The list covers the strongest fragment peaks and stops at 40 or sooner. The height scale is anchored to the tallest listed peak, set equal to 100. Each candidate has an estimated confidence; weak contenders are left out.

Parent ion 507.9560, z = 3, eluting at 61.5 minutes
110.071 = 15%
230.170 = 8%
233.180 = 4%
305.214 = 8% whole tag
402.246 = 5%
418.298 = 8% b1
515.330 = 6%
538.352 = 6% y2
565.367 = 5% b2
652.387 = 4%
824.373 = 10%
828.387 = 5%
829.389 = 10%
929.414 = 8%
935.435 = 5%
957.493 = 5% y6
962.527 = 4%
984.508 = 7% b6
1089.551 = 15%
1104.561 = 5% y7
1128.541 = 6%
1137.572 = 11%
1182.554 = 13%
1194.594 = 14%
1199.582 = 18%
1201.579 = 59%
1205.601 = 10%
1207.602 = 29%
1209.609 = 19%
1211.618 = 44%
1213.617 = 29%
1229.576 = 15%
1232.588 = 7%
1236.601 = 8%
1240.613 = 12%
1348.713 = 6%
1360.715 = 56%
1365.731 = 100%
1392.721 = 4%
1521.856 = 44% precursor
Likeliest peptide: [TMTpro]-LFPNADSK[TMTpro] with a sodium ion in place of a proton (+21.982 Da); the site is not settled (35%)
Neutral mass: 1520.846 Da

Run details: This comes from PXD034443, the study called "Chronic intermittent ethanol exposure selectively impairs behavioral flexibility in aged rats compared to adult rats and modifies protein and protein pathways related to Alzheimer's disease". The sample comes from Rattus norvegicus. Sample details: material: hippocampus; time: young adult (8 weeks old at start); tmt mix: ethanol gavage and water gavage rats; fraction: 13. Proteins were proteolysed with trypsin. Instrument used: Q Exactive HF.